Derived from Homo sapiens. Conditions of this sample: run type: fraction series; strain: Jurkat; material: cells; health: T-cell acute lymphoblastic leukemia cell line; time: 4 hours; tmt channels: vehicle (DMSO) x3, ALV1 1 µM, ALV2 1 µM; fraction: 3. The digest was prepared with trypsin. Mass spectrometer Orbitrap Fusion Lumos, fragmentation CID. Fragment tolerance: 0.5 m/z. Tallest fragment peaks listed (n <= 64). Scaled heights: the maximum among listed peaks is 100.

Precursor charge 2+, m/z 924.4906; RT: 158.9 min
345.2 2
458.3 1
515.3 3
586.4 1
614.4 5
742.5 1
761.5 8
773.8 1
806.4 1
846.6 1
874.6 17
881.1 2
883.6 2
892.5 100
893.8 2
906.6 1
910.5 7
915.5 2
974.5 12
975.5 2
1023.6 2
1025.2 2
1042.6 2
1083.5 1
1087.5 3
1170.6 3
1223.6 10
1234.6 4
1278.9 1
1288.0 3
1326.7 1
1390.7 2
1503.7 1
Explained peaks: [(974.5, "y9"), (1087.5, "y10"), (1234.6, "y11"), (515.3, "b3"), (614.4, "b4"), (761.5, "b5"), (874.6, "b6"), (1042.6, "b8"), (915.5, "prec-H2O++"), (975.5, "y9 13C")]
Ranked matches:
1. [+229.1629]-DLGVFIPAPM[+15.9949]AQGMR (prob. 0.60)
2. [+229.1629]-DLGVFIPAPMAQGM[+15.9949]R (prob. 0.35)
Protein match: Eukaryotic translation initiation factor 4 gamma 2 (EIF4G2, P78344)
Protein positions: 333-347
Neutral mass: 1846.967 Da